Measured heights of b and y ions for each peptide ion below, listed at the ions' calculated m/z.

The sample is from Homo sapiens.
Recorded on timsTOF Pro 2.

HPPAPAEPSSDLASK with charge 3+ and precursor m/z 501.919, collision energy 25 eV
235.119   10 [b2]
250.634   37 [b5++]
305.182   16 [y3]
350.674   23 [b7++]
399.201   27 [b8++]
402.709   100 [y8++]
403.209   44 [b4]
418.266   5 [y4]
533.293   26 [y5]
551.275   34 [y11++]
571.299   57 [b6]
620.325   20 [y6]
683.846   21 [y14++]
700.341   59 [b7]
707.357   35 [y7]
804.410   31 [y8]

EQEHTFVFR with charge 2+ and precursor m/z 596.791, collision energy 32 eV
258.108   15 [b2]
322.187   43 [y2]
387.151   35 [b3]
421.256   29 [y3]
524.210   36 [b4]
568.324   36 [y4]
625.258   27 [b5]
669.372   100 [y5]
772.326   14 [b6]
806.431   27 [y6]
871.394   7 [b7]
935.473   15 [y7]

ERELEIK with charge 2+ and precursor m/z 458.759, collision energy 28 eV
260.197   5 [y2]
286.151   10 [b2]
389.239   8 [y3]
415.194   9 [b3]
502.324   9 [y4]
528.278   42 [b4]
631.366   10 [y5]
657.320   100 [b5]
770.404   13 [b6]
787.467   4 [y6]

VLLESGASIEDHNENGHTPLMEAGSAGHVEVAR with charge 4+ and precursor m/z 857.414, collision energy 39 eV
213.160   49 [b2]
326.244   31 [b3]
345.224   54 [y3]
355.701   41 [y6++]
384.212   47 [y7++]
419.730   62 [y8++]
455.286   30 [b4]
474.267   58 [y4]
491.757   60 [y10++]
527.275   48 [y11++]
542.318   26 [b5]
573.336   13 [y5]
591.797   83 [y12++]
599.340   28 [b6]
657.317   45 [y13++]
710.394   41 [y6]
713.859   57 [y14++]
757.409   27 [b8]
762.385   100 [y15++]
767.416   45 [y7]
804.879   70 [b15++]
812.909   51 [y16++]
870.493   24 [b9]
881.439   37 [y17++]
909.949   45 [y18++]
952.443   51 [b18++]
982.506   13 [y10]
1053.544   12 [y11]
1157.043   29 [y22++]
1182.586   22 [y12]
1313.627   28 [y13]

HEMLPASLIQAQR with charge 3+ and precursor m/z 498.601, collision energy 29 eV
267.109   18 [b2]
303.178   21 [y2]
304.647   23 [b5++]
340.165   6 [b6++]
364.724   18 [y6++]
374.215   32 [y3]
398.149   70 [b3]
502.273   72 [y4]
511.233   100 [b4]
615.357   58 [y5]
679.323   18 [b6]
728.441   13 [y6]
766.355   10 [b7]
815.473   17 [y7]
879.439   14 [b8]
886.510   3 [y8]
992.523   6 [b9]

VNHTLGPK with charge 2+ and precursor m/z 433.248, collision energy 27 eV
244.166   50 [y2]
301.187   45 [y3]
351.178   9 [b3]
414.271   75 [y4]
452.225   31 [b4]
515.319   100 [y5]
565.309   30 [b5]
622.331   13 [b6]
652.378   86 [y6]
766.421   47 [y7]

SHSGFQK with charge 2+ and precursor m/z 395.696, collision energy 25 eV
225.098   92 [b2]
275.171   44 [y2]
312.130   60 [b3]
369.152   64 [b4]
422.240   57 [y3]
479.261   49 [y4]
516.220   47 [b5]
566.293   100 [y5]
644.279   58 [b6]

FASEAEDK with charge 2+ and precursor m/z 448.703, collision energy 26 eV
219.113   17 [b2]
262.140   20 [y2]
306.145   17 [b3]
391.182   63 [y3]
435.187   24 [b4]
462.219   43 [y4]
506.225   11 [b5]
591.262   38 [y5]
635.267   9 [b6]
678.294   63 [y6]
749.331   100 [y7]

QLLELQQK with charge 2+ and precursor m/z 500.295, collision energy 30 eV
242.150   93 [b2]
275.171   100 [y2]
484.277   56 [b4]
516.314   60 [y4]
645.357   93 [y5]
758.441   98 [y6]
871.525   27 [y7]

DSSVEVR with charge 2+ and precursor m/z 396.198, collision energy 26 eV
203.066   9 [b2]
274.187   26 [y2]
290.098   11 [b3]
403.230   74 [y3]
502.298   64 [y4]
589.330   100 [y5]
676.362   9 [y6]

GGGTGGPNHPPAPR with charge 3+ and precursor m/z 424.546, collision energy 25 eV
269.161   36 [y5++]
330.141   32 [b5]
337.690   40 [y6++]
343.209   63 [y3]
440.262   41 [y4]
443.238   44 [y8++]
471.749   54 [y9++]
500.260   25 [y10++]
537.314   100 [y5]
579.294   53 [y12++]
674.373   33 [y6]
788.416   26 [y7]